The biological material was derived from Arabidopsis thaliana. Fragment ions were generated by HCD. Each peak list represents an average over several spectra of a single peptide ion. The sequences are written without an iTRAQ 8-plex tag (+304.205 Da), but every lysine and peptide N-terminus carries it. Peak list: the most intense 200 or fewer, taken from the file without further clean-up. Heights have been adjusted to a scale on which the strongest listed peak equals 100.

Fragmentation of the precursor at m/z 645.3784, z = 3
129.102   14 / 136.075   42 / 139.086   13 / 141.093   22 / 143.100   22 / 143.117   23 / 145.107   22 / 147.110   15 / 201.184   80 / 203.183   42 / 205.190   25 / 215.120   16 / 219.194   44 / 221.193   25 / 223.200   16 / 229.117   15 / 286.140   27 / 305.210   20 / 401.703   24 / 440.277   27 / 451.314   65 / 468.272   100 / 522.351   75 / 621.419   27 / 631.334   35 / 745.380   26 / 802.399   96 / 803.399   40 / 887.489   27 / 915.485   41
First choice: YYNGLIDGLVAK [99%]
Molecular formula: C76[13C]14H144N20[15N]2O24 | Calculated mass: 1933.1134 Da | Bonds covered: 8 of 11
Labelled peaks: 451.314 (y1), 522.351 (y2), 621.419 (y3), 468.272 (b1), 631.334 (b2), 745.380 (b3), 802.399 (b4), 915.485 (b5), 440.277 (a1), 887.489 (a5), 229.117 (int(ID)), 286.140 (int(IDG)), 136.075 (Y immonium), 305.210 (cleaved tag), 803.399 (b4 13C)